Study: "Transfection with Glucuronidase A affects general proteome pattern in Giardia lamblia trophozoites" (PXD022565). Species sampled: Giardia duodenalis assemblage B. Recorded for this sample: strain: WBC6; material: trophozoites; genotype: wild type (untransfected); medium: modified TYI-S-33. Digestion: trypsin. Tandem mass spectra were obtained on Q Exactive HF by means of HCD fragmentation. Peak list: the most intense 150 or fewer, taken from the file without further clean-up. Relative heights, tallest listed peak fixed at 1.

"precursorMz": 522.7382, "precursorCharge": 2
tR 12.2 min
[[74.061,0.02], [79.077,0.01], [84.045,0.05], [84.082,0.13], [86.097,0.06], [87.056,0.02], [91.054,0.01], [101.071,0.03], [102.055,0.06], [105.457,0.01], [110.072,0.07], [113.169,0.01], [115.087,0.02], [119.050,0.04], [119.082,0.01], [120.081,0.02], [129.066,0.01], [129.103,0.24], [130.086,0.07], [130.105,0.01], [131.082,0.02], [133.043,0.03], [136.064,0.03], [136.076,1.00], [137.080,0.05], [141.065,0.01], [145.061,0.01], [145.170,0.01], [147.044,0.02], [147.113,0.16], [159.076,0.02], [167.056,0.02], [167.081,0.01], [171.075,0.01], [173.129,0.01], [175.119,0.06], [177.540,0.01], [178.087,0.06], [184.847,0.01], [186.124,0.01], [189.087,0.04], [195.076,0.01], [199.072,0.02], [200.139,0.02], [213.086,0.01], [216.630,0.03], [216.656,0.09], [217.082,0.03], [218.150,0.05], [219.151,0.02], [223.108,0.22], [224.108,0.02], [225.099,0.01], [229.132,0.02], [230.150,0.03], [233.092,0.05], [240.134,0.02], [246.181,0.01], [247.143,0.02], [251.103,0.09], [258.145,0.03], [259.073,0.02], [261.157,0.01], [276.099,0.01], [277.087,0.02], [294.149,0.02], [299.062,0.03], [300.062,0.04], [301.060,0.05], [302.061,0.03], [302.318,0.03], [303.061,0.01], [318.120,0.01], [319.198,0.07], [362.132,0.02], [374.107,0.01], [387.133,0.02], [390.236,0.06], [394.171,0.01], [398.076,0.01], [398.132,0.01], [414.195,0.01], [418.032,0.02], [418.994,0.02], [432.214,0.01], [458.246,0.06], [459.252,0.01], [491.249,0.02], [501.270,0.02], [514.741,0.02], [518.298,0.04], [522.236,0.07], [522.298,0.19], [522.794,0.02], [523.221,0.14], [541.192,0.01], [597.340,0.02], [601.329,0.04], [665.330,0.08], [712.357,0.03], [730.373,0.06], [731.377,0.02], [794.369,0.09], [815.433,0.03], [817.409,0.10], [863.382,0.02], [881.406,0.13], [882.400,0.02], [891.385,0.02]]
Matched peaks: 147.113 (y(1) +K), 218.150 (y(2) +A), 319.198 (y(3) +T), 390.236 (y(4) +A), 518.298 (y(5) +Q), 665.330 (y(6) +M[+15.9949]), 794.369 (y(7) +E), 881.406 (y(8) +S), 251.103 (b(2) +YS), 129.103 (y(1)-H2O), 130.086 (y(1)-NH3), 200.139 (y(2)-H2O), 501.270 (y(5)-NH3), 601.329 (y(6)-CH4SO), 730.373 (y(7)-CH4SO), 817.409 (y(8)-CH4SO), 233.092 (b(2)-H2O), 362.132 (b(3)-H2O), 223.108 (a(2)), 189.087 (int. SE-CO), 199.072 (int. SE-H2O), 217.082 (int. SE), 259.073 (int. EM[+15.9949]-H2O), 277.087 (int. EM[+15.9949]), 74.061 (imm. T), 84.045 (imm. E-H2O), 84.082 (imm. K-NH3), 101.071 (imm. Q), 102.055 (imm. E), 136.076 (imm. Y), 130.105 (y(1)-H2O M+1), 137.080 (imm. Y M+1), 219.151 (y(2) M+1), 731.377 (y(7)-CH4SO M+1)
Match: YSEM[+15.9949]QATAK
Assignment confidence: 99%
Theoretical neutral mass: 1043.4594 Da
Explained intensity: 61%
Bond coverage: 8 of 8
Protein match: Pyruvate dehydrogenase (Ferredoxin/flavodoxin-dependent) (QR46_1014, A0A132NY12)
Residues: 1189-1197